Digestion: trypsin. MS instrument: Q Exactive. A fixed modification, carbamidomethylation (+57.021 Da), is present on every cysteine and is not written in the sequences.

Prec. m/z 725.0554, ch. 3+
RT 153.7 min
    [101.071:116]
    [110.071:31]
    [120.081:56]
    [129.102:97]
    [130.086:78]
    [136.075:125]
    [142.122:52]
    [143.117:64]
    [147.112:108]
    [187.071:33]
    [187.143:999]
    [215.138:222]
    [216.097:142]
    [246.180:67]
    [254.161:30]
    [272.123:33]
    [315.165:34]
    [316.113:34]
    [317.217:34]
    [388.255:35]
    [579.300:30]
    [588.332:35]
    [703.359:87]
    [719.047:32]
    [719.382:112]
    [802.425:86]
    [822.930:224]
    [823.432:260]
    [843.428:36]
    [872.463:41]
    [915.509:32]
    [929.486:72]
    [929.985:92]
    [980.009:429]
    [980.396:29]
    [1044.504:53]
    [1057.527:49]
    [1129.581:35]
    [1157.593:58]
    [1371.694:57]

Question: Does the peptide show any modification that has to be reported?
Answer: None.

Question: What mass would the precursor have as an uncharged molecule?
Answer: Neutral mass = 3 × (m/z − 1.00728) = 2172.144 Da.

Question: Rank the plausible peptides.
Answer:
- TITNVPRPESYLVDAEAAVK: 0.99

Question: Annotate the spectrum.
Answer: y1 at 147.112, y2 at 246.180, y3 at 317.217, y4 at 388.255, y6 at 588.332, y7 at 703.359, y8 at 802.425, y9 at 915.509, y15++ at 822.930, y16++ at 872.463, y17++ at 929.486, y18++ at 980.009, b2 at 215.138, y1-H2O at 129.102, y1-NH3 at 130.086, a2 at 187.143, precursor-H2O+++ at 719.047, precursor-NH3+++ at 719.382, internal DA at 187.071, internal TN at 216.097, internal PR at 254.161, internal AEA at 272.123, internal TNV at 315.165, internal DAE at 316.113, immonium Y at 136.075, y15++ iso1 at 823.432, y17++ iso1 at 929.985

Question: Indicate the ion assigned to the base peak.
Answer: At m/z 187.143: a2, corresponding to the first 2 residues (TI), charge 1+, minus CO.

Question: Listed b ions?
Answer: b2.

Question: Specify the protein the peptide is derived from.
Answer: Trehalase (Bma-tre-3.3, A0A4E9FBT6), residues 306 to 325; the same sequence is also encoded elsewhere (other genes: 1).